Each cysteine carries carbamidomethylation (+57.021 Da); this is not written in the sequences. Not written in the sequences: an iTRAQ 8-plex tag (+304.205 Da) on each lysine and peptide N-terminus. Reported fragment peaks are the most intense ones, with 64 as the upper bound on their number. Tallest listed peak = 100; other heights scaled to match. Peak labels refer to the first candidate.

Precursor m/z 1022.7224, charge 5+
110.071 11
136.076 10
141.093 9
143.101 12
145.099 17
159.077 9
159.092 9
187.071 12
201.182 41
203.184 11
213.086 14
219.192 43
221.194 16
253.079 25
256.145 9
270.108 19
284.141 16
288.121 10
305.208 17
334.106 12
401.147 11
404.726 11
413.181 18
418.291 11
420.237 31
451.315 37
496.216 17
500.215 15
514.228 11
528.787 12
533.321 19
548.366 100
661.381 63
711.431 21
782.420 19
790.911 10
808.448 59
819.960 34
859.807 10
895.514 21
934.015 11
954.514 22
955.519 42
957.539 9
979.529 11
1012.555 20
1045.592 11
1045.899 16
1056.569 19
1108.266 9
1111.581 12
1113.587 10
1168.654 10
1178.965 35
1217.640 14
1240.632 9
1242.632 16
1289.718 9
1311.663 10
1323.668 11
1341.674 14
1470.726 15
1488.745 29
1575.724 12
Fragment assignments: 451.315 y1 | 548.366 y2 | 819.960 y11^2 | 934.015 y13^2 | 859.807 y16^3 | 979.529 y19^3 | 1012.555 y20^3 | 1045.592 y21^3 | 1108.266 y23^3 | 1178.965 y25^3 | 420.237 b1 | 533.321 b2 | 661.381 b3 | 808.448 b4 | 955.519 b5 | 1056.569 b6 | 1113.587 b7 | 1242.632 b8 | 1575.724 b11 | 1311.663 b9-18 | 159.077 internal TG | 187.071 internal GE | 213.086 internal DP | 270.108 internal PDG | 288.121 internal TGE | 334.106 internal SMD | 401.147 internal PDGM | 500.215 internal PDGMV | 136.076 immonium Y
Call: DLQFFTGESMDPDGMVVLMDYKDIDGEERPVLYFPK (secure)
Formula: C210[13C]21H354N51[15N]3O69S3
Theoretical neutral mass: 5108.5629 Da
Precursor error: +2.5 ppm
Explained intensity: 55%
Bonds covered: 18 of 35
Precursor neutral mass: 5108.576 Da

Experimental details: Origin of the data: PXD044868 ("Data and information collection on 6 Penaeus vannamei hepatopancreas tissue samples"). Sample organism: Penaeus vannamei. The sample: material: hepatopancreas; treatment: white spot syndrome virus infection; time: 12 h post infection. The digesting enzyme was trypsin. For these measurements the instrument was Q Exactive HF.